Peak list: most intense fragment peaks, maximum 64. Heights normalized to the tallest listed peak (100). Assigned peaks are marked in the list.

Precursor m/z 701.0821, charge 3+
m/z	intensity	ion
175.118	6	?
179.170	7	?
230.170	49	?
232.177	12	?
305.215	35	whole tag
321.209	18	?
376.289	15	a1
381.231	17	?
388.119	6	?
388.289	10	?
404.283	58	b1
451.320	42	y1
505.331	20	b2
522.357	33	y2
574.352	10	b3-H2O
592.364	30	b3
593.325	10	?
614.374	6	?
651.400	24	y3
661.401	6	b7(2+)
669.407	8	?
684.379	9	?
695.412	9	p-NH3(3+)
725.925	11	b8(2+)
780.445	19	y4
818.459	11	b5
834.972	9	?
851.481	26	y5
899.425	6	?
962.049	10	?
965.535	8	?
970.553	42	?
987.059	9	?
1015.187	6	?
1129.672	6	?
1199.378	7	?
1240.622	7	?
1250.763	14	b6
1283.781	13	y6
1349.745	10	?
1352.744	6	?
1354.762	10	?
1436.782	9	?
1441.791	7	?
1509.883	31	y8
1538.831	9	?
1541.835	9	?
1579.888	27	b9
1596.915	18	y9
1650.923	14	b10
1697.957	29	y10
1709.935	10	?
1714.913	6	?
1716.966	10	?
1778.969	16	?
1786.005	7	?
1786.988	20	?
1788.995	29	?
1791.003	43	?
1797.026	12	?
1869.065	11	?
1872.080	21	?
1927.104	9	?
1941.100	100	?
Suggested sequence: [+304.2071]-VTSPEK[+304.2071]AEEAK[+304.2071]
ID confidence: 99%
Formula: C74[13C]21H160N16[15N]6O29
Calculated monoisotopic mass: 2100.2248 Da
Explained intensity: 44%
Bonds covered: 9 of 10
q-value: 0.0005
Taxon: Mus musculus
Order not fixed by the main ion series: P4-E5

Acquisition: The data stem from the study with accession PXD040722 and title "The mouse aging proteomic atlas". Sample from Mus musculus. Protease for the digest: trypsin. Instrument of acquisition: Orbitrap Fusion Lumos.